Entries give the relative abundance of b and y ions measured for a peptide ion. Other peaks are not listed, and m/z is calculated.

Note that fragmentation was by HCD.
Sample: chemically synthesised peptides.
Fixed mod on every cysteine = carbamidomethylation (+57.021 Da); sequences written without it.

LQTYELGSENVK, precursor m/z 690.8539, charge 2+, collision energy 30
147.113[14] [y(1)]  242.150[98] [b(2)]  246.181[5] [y(2)]  317.164[2] [y(6)^2]  343.198[30] [b(3)]  360.224[13] [y(3)]  489.267[7] [y(4)]  506.261[2] [b(4)]
576.299[23] [y(5)]  633.320[78] [y(6)]  634.312[15] [y(11)^2]  635.304[7] [b(5)]  746.404[48] [y(7)]  748.388[2] [b(6)]  875.447[40] [y(8)]  1038.510[34] [y(9)]
1139.558[100] [y(10)]

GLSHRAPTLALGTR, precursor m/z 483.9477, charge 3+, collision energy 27
171.113[31] [b(2)]  175.119[9] [y(1)]  223.640[4] [y(4)^2]  258.145[7] [b(3)]  259.158[3] [y(5)^2]  276.156[3] [b(5)^2]  311.675[12] [b(6)^2]  333.188[35] [y(3)]
360.201[6] [b(7)^2]  395.204[4] [b(4)]  410.725[28] [b(8)^2]  414.751[9] [y(8)^2]  446.272[35] [y(4)]  467.267[30] [b(9)^2]  502.785[34] [b(10)^2]  517.309[47] [y(5)]
528.320[12] [y(10)^2]  596.849[29] [y(11)^2]  622.342[9] [b(6)]  630.393[13] [y(6)]  640.365[100] [y(12)^2]  731.441[7] [y(7)]  820.442[8] [b(8)]

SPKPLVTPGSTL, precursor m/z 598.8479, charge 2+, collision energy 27
132.102[4] [y(1)]  185.092[3] [b(2)]  233.150[26] [y(2)]  313.187[10] [b(3)]  320.182[3] [y(3)]  362.224[2] [b(7)^2]  377.203[1] [y(4)]  410.240[1] [b(4)]
410.750[1] [b(8)^2]  439.261[6] [b(9)^2]  474.256[91] [y(5)]  482.777[6] [b(10)^2]  523.324[4] [b(5)]  533.301[7] [b(11)^2]  555.332[1] [y(11)^2]  575.304[33] [y(6)]
622.392[44] [b(6)]  674.372[1] [y(7)]  723.440[100] [b(7)]  820.493[1] [b(8)]  877.514[13] [b(9)]  884.509[7] [y(9)]  964.546[23] [b(10)]  1012.604[1] [y(10)]
1065.594[5] [b(11)]

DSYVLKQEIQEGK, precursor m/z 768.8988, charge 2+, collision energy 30
147.113[16] [y(1)]  203.066[8] [b(2)]  204.134[67] [y(2)]  333.177[39] [y(3)]  366.130[100] [b(3)]  461.235[30] [y(4)]  465.198[83] [b(4)]  480.261[12] [y(8)^2]
482.243[4] [b(8)^2]  536.803[18] [y(9)^2]  538.785[1] [b(9)^2]  574.320[23] [y(5)]  578.282[17] [b(5)]  586.338[23] [y(10)^2]  602.814[1] [b(10)^2]  667.335[1] [b(11)^2]
667.869[24] [y(11)^2]  695.846[1] [b(12)^2]  703.362[25] [y(6)]  706.377[3] [b(6)]  711.385[27] [y(12)^2]  831.421[50] [y(7)]  834.436[11] [b(7)]  959.516[68] [y(8)]
963.478[17] [b(8)]  1072.600[65] [y(9)]  1076.562[11] [b(9)]  1171.668[15] [y(10)]  1204.621[5] [b(10)]  1333.663[4] [b(11)]  1390.685[1] [b(12)]

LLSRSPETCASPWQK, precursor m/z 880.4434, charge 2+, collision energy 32
147.113[13] [y(1)]  227.175[3] [b(2)]  275.171[30] [y(2)]  461.251[12] [y(3)]  470.309[12] [b(4)]  557.341[5] [b(5)]  558.303[76] [y(4)]  601.795[6] [b(11)^2]
645.336[12] [y(5)]  783.436[12] [b(7)]  807.391[5] [b(14)^2]  884.484[15] [b(8)]  1044.514[7] [b(9)]  1115.551[26] [b(10)]  1202.583[100] [b(11)]  1485.715[14] [b(13)]

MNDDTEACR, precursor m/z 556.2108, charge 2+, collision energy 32
175.119[20] [y(1)]  246.091[49] [b(2)]  866.331[100] [y(7)]  980.374[60] [y(8)]

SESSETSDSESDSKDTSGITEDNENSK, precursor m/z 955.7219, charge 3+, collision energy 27
217.082[14] [b(2)]  234.145[5] [y(2)]  304.114[12] [b(3)]  348.188[8] [y(3)]  591.273[23] [y(5)]  621.236[9] [b(6)]  705.305[3] [y(13)^2]  706.300[19] [y(6)]
812.868[8] [y(15)^2]  835.343[29] [y(7)]  836.819[4] [b(16)^2]  913.898[8] [y(17)^2]  936.391[26] [y(8)]  978.419[4] [y(18)^2]  1021.935[11] [y(19)^2]  1079.449[11] [y(20)^2]
1080.433[7] [b(21)^2]  1106.496[7] [y(10)]  1122.965[100] [y(21)^2]  1193.528[15] [y(11)]  1409.603[4] [y(13)]

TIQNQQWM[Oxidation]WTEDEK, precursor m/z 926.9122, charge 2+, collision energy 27
147.113[16] [y(1)]  215.139[35] [b(2)]  276.155[34] [y(2)]  343.198[42] [b(3)]  391.182[40] [y(3)]  457.241[20] [b(4)]  520.225[43] [y(4)]  585.299[30] [b(5)]
621.273[70] [y(5)]  634.766[2] [y(9)^2]  698.796[8] [y(10)^2]  713.358[19] [b(6)]  755.817[10] [y(11)^2]  807.352[92] [y(6)]  819.846[87] [y(12)^2]  876.388[3] [y(13)^2]
899.437[17] [b(7)]  954.387[70] [y(7)]  1046.472[14] [b(8)]  1140.467[100] [y(8)]  1232.552[7] [b(9)]  1268.525[58] [y(9)]  1333.599[6] [b(10)]  1396.584[25] [y(10)]
1510.627[33] [y(11)]  1638.685[6] [y(12)]

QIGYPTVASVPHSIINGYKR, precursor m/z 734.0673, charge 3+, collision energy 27
175.119[42] [y(1)]  242.150[47] [b(2)]  299.171[23] [b(3)]  462.235[21] [b(4)]  523.299[21] [y(4)]  592.830[21] [y(10)^2]  660.335[10] [b(6)]  721.399[8] [y(13)^2]
759.404[13] [b(7)]  830.441[24] [b(8)]  869.984[100] [y(16)^2]  951.515[16] [y(17)^2]  980.026[33] [y(18)^2]  1184.653[32] [y(10)]